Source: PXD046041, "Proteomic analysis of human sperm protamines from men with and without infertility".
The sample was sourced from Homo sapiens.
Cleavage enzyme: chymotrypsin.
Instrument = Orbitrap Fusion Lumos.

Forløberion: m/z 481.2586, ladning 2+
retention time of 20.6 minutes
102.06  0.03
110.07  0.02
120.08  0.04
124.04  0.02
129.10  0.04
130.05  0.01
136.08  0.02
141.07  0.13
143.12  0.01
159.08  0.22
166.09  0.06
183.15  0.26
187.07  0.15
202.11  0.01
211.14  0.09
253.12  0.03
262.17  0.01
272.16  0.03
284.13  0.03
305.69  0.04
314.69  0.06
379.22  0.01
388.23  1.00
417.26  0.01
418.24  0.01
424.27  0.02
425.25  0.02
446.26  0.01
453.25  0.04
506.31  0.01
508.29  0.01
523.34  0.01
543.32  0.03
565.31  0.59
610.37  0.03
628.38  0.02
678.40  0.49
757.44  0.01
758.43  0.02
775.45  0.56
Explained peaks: 166.09 [y(1)], 253.12 [y(2)], 508.29 [y(4)], 565.31 [y(5)], 678.40 [y(6)], 775.45 [y(7)], 388.23 [y(7)^2+], 187.07 [b(2)], 284.13 [b(3)], 757.44 [y(7)-18], 758.43 [y(7)-17], 379.22 [y(7)-18^2+], 159.08 [a(2)], 183.15 [PL-28 internal], 211.14 [PL internal], 424.27 [PLGR internal], 610.37 [PLGRVS internal], 102.06 [E immonium], 120.08 [F immonium]
Suggested sequence: GEPLGRVSF, probability 99%
PTMs: none | Calculated mass: 960.5029 Da | Precursor error: -0.2 ppm | Matched intensity: 86% | Source protein: Peptidyl-prolyl cis-trans isomerase A (PPIA, P62937) | Residues: 14-22 | Observed mass: 960.503 Da